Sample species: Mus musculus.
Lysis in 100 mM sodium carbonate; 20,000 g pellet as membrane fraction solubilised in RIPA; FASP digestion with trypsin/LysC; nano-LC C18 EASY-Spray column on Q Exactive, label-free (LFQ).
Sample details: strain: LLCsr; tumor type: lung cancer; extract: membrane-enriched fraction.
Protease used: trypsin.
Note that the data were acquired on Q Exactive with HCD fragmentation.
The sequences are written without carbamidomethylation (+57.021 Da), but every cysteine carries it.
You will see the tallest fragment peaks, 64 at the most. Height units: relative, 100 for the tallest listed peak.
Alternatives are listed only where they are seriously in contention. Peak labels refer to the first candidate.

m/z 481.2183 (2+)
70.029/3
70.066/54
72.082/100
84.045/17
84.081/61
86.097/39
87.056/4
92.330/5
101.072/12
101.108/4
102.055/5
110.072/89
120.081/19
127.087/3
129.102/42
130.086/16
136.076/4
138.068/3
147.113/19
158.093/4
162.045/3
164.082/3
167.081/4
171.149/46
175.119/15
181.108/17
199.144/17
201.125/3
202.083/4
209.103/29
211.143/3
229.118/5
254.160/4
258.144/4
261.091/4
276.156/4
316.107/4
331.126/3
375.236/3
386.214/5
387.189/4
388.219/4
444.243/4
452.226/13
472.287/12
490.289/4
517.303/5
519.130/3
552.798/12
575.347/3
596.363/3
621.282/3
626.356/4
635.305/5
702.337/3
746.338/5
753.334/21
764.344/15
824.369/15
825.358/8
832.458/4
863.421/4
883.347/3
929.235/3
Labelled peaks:
m/z 175.12: y1 +R
m/z 452.23: y3 +NY
m/z 753.33: y5 +WD
m/z 824.37: y6 +A
m/z 209.10: b2 +HA
m/z 158.09: y1-NH3
m/z 181.11: a2
m/z 87.06: immonium N
m/z 110.07: immonium H
m/z 136.08: immonium Y
Leading candidate: HAWDNYR
P(correct): 0.95
Modifications: none
Molecular formula: C43H56N14O12
Calculated mass: 960.4202 Da
Share of listed intensity explained: 25%
Backbone bonds with an ion: 4 of 6
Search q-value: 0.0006
Observed mass: 960.422 Da
Residues whose order the peaks leave open: W3-D4, N5-Y6